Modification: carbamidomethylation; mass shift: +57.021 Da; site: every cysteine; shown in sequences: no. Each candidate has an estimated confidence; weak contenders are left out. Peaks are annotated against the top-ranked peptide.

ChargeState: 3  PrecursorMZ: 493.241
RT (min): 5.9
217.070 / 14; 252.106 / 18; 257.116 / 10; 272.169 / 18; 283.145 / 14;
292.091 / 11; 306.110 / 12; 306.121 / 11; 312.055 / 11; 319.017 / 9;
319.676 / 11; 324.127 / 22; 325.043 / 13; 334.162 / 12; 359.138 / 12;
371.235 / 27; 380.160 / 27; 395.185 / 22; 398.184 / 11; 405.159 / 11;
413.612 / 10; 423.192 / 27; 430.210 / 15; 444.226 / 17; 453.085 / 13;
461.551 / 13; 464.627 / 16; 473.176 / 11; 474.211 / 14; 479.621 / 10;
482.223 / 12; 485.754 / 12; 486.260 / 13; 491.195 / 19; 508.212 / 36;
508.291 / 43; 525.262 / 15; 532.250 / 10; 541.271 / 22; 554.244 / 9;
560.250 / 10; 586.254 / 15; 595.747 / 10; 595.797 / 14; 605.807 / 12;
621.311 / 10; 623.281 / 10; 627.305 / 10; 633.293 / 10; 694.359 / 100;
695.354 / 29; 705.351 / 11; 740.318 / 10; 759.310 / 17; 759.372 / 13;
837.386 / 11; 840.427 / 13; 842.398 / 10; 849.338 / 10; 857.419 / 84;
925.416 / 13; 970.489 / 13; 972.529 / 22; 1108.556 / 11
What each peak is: y6 694.359; y7 857.419; y4 508.291; b4 508.212; int. GEHV 423.192; b3 380.160; y3 371.235; int. GEH 324.127; y9-NH3 2+ 541.271; b4-NH3 491.195; b2 252.106; y2 272.169; y8 970.489; y8 2+ iso1 486.260; y8 2+ 485.754; b5 621.311; b9 2+ 554.244
Interpretation: NHQQIYGEHVPR
Probability: 99%
Calculated monoisotopic mass: 1476.7222 Da
Share of listed intensity explained: 45%
Bond coverage: 8 of 11
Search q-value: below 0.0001
Residues whose order the peaks leave open: N1-H2, G7-E8, P11-R12

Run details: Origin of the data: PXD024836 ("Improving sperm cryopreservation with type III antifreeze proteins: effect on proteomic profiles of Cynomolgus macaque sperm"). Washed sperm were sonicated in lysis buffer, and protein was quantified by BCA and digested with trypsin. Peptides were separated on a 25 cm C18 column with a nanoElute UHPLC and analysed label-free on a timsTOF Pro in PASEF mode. Sample details: organism: Macaca fascicularis; material: sperm. The proteins had been digested by trypsin. Instrument: timsTOF Pro.